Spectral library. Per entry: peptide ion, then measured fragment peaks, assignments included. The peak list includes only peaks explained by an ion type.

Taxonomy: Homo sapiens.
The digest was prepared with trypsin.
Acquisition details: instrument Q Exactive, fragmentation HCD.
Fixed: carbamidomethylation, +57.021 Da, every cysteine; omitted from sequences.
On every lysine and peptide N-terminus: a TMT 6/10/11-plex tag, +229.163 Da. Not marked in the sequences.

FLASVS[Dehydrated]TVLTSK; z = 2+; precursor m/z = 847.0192
(120.0813,17) = Imm-F; (171.0763,2) = int. S[Dehydrated]T; (230.1706,100) = tag ion; (252.1345,2) = int. VS[Dehydrated]T-H2O;
(270.1451,2) = int. VS[Dehydrated]T; (349.2444,24) = a1; (376.2763,32) = y1; (377.2392,53) = b1;
(383.2304,2) = int. S[Dehydrated]TVL; (445.2969,1) = y2-H2O; (462.3293,10) = a2; (463.3083,26) = y2;
(490.3229,54) = b2; (533.3652,9) = a3; (546.3452,2) = y3-H2O; (561.3599,65) = b3;
(564.3562,30) = y3; (620.4001,10) = a4; (630.3831,23) = b4-H2O; (648.3931,85) = b4;
(659.4287,2) = y4-H2O; (677.4401,23) = y4; (719.4677,15) = a5; (729.4501,18) = b5-H2O;
(747.4631,20) = b5; (776.5079,7) = y5; (816.4828,20) = b6; (838.0172,2) = precursor-H2O++;
(877.5561,10) = y6; (899.5212,2) = b7-H2O; (917.5339,8) = b7; (928.5726,6) = y7-H2O;
(929.5532,13) = y7-NH3; (946.5787,74) = y7; (998.5898,2) = b8-H2O; (1016.5984,5) = b8;
(1045.6487,5) = y8; (1129.6793,2) = b9; (1132.6820,11) = y9; (1203.7228,12) = y10;
(1316.7979,2) = y11
Est. probability: 90%

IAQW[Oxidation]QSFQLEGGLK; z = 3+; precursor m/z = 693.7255
(120.0811,47) = Imm-F; (159.0917,4) = Imm-W; (187.0714,3) = int. EG; (198.0877,7) = int. QS-H2O;
(207.1131,18) = int. SF-CO; (214.1553,5) = int. QL-CO; (215.1390,3) = int. LE-CO; (216.0980,3) = int. QS;
(225.1235,4) = int. LE-H2O; (230.1704,54) = tag ion; (235.1082,6) = int. SF; (242.1498,6) = int. QL;
(243.1340,5) = int. LE; (244.0931,3) = int. EGG; (276.1342,12) = int. FQ; (315.2592,8) = a1;
(331.1411,7) = int. QW[Oxidation]; (343.2546,16) = b1; (345.1562,2) = int. QSF-H2O; (363.1669,4) = int. QSF;
(376.2759,76) = y1; (414.2916,22) = b2; (489.3598,19) = y2; (514.3563,8) = a3;
(542.3504,100) = b3; (546.3817,27) = y3; (603.4031,77) = y4; (714.4349,11) = y5-H2O;
(715.4158,2) = y5-NH3; (716.4301,4) = a4; (727.3986,3) = b4-NH3; (732.4463,47) = y5;
(744.4245,40) = b4; (844.4854,9) = a5; (845.5317,24) = y6; (872.4829,31) = b5;
(931.5231,8) = a6; (941.5040,26) = b6-H2O; (956.5621,7) = y7-NH3; (959.5165,33) = b6;
(973.5895,7) = y7; (1078.5896,7) = a7; (1088.5739,5) = b7-H2O; (1106.5851,12) = b7;
(1206.6432,3) = a8; (1234.6381,9) = b8
Est. probability: 90%